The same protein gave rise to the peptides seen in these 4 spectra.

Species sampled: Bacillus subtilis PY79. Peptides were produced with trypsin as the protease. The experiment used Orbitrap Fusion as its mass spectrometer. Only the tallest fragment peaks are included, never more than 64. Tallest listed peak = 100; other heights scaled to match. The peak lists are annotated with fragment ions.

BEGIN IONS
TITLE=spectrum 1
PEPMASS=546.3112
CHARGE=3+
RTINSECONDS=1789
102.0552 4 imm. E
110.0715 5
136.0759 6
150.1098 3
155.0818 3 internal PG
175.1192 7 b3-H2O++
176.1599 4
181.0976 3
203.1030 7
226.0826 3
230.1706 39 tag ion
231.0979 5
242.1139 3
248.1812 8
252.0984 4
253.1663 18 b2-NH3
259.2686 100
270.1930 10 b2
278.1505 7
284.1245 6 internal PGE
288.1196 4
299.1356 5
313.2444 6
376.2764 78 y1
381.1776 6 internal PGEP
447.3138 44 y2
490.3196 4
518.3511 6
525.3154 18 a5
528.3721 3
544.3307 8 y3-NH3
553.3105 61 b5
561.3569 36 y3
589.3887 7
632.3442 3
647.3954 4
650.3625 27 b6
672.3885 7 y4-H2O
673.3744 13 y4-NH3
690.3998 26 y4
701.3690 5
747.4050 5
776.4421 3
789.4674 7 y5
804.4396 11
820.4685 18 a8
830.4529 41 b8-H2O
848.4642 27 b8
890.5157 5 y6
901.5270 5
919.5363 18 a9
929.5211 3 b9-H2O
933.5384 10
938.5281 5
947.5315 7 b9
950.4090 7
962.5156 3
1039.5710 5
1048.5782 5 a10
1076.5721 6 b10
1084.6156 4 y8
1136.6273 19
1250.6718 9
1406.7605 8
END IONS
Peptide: LRPGEPPTVENAK(tmt)
Probability: 99%

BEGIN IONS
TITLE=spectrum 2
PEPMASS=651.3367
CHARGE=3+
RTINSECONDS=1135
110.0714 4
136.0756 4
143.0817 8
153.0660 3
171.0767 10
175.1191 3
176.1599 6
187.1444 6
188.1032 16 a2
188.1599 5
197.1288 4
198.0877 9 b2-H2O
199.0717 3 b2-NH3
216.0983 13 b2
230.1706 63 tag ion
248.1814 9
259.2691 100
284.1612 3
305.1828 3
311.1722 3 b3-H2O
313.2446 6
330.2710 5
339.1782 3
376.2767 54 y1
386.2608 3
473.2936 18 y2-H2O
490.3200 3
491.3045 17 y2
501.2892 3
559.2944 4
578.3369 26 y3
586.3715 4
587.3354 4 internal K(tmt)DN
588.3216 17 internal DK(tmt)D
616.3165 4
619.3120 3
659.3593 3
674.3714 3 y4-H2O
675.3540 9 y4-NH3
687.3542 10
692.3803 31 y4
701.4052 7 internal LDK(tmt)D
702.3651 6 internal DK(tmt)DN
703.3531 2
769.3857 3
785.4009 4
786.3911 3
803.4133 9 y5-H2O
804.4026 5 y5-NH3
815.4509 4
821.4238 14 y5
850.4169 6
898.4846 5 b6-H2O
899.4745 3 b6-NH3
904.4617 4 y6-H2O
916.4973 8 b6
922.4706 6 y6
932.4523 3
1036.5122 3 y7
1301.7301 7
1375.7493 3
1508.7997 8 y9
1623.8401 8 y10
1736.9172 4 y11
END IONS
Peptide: NTLDK(tmt)DNTENSDK(tmt)
Probability: 99%

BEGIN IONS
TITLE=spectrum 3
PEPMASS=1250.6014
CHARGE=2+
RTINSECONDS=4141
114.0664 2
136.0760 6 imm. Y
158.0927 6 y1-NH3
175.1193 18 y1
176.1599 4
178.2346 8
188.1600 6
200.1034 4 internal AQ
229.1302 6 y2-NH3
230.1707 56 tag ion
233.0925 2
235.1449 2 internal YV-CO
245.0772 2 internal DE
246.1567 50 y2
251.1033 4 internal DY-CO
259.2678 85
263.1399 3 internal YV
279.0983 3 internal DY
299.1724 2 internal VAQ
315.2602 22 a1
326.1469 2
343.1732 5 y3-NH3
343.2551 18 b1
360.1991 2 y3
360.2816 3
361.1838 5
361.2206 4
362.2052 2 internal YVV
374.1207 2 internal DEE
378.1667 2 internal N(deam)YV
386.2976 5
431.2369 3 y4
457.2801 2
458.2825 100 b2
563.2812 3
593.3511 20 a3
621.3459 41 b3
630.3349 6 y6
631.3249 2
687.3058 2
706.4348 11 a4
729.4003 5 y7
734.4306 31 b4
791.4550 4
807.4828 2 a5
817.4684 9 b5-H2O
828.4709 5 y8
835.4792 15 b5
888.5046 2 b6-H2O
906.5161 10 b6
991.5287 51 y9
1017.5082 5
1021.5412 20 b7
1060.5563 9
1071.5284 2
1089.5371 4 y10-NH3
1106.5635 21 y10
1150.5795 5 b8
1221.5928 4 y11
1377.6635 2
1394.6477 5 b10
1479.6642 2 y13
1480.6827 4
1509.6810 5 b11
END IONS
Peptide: (tmt)-IDYLTADEEDN(deam)YVVAQANAR
Probability: 99%

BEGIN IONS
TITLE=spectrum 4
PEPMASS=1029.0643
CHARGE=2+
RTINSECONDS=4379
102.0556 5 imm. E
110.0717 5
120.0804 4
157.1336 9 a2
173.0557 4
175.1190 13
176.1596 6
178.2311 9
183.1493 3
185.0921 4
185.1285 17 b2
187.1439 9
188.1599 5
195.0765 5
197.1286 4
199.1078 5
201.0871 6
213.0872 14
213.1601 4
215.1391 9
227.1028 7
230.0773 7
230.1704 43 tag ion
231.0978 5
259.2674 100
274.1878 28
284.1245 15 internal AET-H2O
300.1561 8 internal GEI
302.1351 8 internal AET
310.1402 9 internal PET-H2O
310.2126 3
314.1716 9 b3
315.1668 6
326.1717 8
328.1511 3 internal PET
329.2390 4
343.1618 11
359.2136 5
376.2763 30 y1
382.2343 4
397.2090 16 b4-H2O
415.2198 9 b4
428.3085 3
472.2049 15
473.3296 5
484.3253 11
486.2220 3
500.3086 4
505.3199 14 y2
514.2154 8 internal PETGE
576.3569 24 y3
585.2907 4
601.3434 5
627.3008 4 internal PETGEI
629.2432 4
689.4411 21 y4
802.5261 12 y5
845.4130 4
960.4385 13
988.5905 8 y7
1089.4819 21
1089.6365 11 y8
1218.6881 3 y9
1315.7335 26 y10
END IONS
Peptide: LAETLVDPETGEILAEK(tmt)
Probability: 99%

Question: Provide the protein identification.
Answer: DNA-directed RNA polymerase subunit beta (rpoB, P37870).

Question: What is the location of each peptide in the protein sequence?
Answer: NTLDKDNTENSDK (219-231), LRPGEPPTVENAK (240-252), LAETLVDPETGEILAEK (290-306), IDYLTADEEDNYVVAQANAR (561-580).

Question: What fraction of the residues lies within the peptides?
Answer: They account for 63 of the protein's 1193 residues (5%).